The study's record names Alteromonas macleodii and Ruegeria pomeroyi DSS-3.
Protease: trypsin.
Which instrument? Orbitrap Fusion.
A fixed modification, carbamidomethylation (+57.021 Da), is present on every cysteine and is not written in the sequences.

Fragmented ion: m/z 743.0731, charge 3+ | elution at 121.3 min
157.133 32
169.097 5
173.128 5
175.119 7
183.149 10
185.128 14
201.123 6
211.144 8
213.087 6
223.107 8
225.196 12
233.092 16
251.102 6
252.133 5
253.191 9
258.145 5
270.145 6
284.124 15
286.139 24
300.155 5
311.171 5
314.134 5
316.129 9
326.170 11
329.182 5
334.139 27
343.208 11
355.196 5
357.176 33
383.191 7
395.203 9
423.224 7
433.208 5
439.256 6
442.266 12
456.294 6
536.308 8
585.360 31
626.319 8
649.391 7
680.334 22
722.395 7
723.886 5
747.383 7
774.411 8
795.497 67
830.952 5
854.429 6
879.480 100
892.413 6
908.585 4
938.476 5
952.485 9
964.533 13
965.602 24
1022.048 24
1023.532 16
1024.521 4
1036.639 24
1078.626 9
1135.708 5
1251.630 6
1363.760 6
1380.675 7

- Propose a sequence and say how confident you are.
  AIDGLPLTAILTRPDGVEYGR
Chance of being right: 99%
Close rivals: none close

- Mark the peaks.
  879.480 [y16++], 357.176 [b4], 157.133 [a2], 1022.048 [y19++], 286.139 [int IDG], 680.334 [y6], 185.128 [b2], 964.533 [y18++], 395.203 [y3], 774.411 [y14++], 175.119 [y1], 383.191 [int DGLP], 892.413 [y8], 300.155 [b3], 723.886 [y13++], 830.952 [y15++], 329.182 [a4]
Likely also present: YSTPADVLEDLATEHELPAR/3 at m/z 743.03, with 251.102 [b2], 343.208 [y3], 456.294 [y4], 722.395 [y6], 952.485 [y8], 1251.630 [y11], 1380.675 [y12]